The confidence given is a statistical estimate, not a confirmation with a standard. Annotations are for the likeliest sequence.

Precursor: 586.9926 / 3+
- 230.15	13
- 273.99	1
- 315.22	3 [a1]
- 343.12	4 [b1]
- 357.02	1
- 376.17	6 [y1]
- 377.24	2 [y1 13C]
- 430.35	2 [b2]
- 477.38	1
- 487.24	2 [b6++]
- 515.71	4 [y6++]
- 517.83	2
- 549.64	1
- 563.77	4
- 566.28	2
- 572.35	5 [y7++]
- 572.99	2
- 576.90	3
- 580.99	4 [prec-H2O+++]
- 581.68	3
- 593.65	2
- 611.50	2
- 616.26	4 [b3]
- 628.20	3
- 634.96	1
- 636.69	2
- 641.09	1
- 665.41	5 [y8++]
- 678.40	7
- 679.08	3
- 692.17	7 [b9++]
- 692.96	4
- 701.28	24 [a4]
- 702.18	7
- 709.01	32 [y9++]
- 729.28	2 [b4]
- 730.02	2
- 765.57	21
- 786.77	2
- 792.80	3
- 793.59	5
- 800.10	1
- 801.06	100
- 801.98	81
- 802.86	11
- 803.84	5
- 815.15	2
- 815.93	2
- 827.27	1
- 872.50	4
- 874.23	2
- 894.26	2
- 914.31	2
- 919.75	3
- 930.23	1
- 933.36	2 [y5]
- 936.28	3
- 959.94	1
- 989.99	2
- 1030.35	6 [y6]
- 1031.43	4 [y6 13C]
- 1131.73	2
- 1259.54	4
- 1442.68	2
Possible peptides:
- [+229.1629]-ISWIPFMQEK[+229.1629] + a sodium ion in place of a proton (+21.982 Da) (site open)	toss-up

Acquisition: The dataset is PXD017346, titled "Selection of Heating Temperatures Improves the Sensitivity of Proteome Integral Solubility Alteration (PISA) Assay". Sampled organism(s): Homo sapiens. The sample: material: cell line lysate. Protein cleavage by trypsin. Run on Orbitrap Fusion, fragmented with CID. Expect fragment mass errors of up to 0.5 m/z.